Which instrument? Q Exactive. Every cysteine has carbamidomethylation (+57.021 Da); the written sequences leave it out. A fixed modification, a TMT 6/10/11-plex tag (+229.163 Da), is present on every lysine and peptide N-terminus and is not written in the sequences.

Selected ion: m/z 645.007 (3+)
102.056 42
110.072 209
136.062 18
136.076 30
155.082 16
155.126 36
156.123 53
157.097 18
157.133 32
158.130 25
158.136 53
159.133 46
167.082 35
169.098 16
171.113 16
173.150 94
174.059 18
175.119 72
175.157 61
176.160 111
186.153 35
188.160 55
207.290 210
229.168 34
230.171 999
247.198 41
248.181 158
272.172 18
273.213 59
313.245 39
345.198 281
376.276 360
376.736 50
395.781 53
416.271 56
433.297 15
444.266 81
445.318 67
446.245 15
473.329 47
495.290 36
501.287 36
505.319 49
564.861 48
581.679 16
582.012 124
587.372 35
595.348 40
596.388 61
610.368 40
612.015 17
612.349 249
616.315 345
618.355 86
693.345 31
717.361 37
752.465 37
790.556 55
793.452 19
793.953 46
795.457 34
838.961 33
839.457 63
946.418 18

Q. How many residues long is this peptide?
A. Its length is 11 residues.

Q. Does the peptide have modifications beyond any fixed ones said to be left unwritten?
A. Yes, namely phosphorylation on S7.

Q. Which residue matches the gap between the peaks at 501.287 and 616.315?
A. The match is aspartate (D): gap 115.028, residue mass 115.027.

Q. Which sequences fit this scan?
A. DVGDTCS[Phospho]VGKK (0.90) / DVGDT[Phospho]CSVGKK (0.05)
The site of the modification is ambiguous.

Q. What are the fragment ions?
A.
mz,ion
230.171,tag ion
345.198,b1
376.276,y1
395.781,y3^2+
416.271,a2
444.266,b2
445.318,y4^2+
501.287,b3
610.368,y7-H3PO4^2+
612.349,precursor-H3PO4^3+
616.315,b4
717.361,b5
790.556,y3
946.418,b7-H3PO4

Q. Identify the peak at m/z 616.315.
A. The annotation at m/z 616.315 is b4, which stands for the first 4 residues (DVGD), charge 1+.